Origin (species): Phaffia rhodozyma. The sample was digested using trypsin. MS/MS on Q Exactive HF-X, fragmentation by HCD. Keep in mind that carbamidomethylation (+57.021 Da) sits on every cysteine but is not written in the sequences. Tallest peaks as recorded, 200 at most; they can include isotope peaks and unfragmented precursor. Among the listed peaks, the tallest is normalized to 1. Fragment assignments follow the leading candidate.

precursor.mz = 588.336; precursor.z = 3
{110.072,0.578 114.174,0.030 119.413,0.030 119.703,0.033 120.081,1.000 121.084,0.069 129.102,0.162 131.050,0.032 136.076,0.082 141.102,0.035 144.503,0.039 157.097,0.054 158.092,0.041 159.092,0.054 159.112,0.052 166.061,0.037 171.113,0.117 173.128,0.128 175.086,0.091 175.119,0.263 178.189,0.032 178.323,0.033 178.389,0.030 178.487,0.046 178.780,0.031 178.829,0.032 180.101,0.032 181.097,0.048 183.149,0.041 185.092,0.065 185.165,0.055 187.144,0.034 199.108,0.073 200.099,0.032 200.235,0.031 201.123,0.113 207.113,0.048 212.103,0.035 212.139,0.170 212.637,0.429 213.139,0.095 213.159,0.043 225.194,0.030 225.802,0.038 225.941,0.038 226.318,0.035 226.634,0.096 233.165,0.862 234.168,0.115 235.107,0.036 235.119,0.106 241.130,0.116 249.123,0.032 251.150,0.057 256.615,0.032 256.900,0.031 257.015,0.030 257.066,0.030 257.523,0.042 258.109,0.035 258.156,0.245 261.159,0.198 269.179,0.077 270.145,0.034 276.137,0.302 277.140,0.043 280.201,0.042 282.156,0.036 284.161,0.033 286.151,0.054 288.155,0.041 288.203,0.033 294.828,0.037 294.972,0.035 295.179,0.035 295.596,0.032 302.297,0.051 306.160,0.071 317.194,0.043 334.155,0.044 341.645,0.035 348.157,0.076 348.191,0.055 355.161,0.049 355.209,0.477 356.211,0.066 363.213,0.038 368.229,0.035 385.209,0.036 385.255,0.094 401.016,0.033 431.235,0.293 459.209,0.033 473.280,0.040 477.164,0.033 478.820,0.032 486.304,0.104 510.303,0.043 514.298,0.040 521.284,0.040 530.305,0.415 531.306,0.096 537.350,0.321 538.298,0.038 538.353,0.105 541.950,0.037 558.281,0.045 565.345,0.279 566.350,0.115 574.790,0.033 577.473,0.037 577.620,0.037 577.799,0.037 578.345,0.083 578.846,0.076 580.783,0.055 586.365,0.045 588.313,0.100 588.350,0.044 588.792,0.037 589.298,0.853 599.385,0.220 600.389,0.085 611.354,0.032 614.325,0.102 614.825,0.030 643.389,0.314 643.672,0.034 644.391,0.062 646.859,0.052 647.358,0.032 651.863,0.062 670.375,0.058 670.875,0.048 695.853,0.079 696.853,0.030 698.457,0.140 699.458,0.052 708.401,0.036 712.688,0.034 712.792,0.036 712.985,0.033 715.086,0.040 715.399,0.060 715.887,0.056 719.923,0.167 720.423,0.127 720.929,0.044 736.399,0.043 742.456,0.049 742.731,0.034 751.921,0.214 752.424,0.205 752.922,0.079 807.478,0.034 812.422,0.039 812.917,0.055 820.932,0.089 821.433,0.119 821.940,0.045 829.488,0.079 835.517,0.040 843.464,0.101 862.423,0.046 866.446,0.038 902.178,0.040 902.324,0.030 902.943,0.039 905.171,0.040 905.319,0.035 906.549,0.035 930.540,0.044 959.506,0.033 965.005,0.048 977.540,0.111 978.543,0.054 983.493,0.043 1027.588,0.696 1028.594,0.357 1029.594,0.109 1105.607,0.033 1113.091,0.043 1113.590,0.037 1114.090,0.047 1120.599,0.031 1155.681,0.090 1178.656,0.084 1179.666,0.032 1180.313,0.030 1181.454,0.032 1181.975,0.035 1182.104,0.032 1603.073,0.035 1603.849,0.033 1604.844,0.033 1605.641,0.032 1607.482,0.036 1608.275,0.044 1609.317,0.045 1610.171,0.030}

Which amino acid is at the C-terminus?
Arginine, symbol R.

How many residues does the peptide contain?
Length: 16 residues.

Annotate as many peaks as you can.
175.119  y1 +R
317.194  y3 +AA
431.235  y4 +N
530.305  y5 +V
643.389  y6 +I
742.456  y7 +V
829.488  y8 +S
930.540  y9 +T
1027.588  y10 +P
514.298  y10^2
1155.681  y11 +K
578.345  y11^2
651.863  y12^2 +M(ox)
708.401  y13^2 +L
751.921  y14^2 +S
261.159  b2 +FL
348.191  b3 +S
736.399  b6 +LM(ox)K
1120.599  b10
158.092  y1-NH3
719.923  y14-CH4SO^2
233.165  a2
270.145  int. TSV-H2O
288.155  int. TSV
348.157  int. SLM(ox)
385.209  int. PTSV
120.081  imm(F)
121.084  imm(F) 13C
234.168  a2 13C
531.306  y5 13C
578.846  y11^2 13C
644.391  y6 13C
720.423  y14-CH4SO^2 13C
720.929  y14-CH4SO^2 13C2
752.424  y14^2 13C
752.922  y14^2 13C2
1028.594  y10 13C
1029.594  y10 13C2

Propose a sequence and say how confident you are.
FLSLM(ox)KPTSVIVNAAR
Assignment confidence: 99%

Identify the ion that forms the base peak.
The ion observed at m/z 120.081 is imm(F). It represents the immonium ion of phenylalanine.

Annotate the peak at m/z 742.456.
The annotation at m/z 742.456 is y7, which stands for the last 7 residues (VIVNAAR), charge 1+.